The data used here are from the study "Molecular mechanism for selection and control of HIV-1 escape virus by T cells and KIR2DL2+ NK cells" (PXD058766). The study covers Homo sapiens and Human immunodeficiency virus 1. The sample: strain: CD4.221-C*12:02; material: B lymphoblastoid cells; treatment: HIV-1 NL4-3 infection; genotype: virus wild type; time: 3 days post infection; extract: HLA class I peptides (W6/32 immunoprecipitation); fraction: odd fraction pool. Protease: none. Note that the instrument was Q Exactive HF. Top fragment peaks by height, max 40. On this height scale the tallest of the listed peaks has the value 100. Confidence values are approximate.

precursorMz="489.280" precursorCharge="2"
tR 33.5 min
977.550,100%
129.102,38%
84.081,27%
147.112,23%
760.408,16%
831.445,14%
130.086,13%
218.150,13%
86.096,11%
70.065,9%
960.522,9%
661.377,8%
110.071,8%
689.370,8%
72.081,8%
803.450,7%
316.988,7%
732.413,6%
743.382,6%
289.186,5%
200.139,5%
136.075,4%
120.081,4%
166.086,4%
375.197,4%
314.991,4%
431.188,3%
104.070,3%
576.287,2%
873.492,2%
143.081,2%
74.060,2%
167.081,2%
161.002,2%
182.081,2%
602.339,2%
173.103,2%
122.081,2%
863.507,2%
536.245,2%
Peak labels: {"74.06": "imm(T)", "84.08": "imm(K-NH3)", "86.10": "imm(L/I)", "120.08": "imm(F)", "129.10": "y1-H2O", "130.09": "y1-NH3", "147.11": "y1", "200.14": "y2-H2O", "218.15": "y2", "289.19": "y3", "576.29": "b5", "661.38": "a6", "689.37": "b6", "732.41": "a7", "743.38": "b7-NH3", "760.41": "b7", "803.45": "a8", "831.45": "b8", "863.51": "y8", "977.55": "precursor"}
Best candidate: NTRFGIAAK, 99%
Chemical formula: C43H72N14O12
Monoisotopic mass: 976.5454 Da
Explained intensity: 79%
Bond coverage: 5 of 8
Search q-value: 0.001
Neutral mass: 976.545 Da